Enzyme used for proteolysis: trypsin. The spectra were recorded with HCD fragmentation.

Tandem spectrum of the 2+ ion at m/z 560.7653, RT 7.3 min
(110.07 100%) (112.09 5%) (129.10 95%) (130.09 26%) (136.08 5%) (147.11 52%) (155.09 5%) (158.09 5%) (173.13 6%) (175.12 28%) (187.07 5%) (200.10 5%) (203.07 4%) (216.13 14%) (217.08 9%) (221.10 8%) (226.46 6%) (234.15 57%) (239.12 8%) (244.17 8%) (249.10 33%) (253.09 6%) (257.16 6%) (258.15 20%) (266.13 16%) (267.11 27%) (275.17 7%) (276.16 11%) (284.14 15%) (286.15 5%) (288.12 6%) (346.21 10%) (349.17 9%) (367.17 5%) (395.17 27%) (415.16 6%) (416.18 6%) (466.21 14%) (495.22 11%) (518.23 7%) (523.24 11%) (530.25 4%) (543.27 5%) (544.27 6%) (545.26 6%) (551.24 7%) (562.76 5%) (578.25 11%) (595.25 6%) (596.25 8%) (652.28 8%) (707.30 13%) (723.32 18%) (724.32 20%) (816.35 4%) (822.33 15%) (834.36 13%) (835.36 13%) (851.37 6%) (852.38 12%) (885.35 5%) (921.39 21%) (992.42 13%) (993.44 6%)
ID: KAVDEGGSSDR
Probability correct: 90%
Other possibilities: none close
PTMs: none
Mass error: +0.4 ppm
Residues the ladder does not order: G6-D10
Peak assignments:
y1: 175.12
y6: 578.25
y7: 707.30
y8: 822.33
y9: 921.39
y10: 992.42
b5: 543.27
y1-NH3: 158.09
immonium R-NH3: 112.09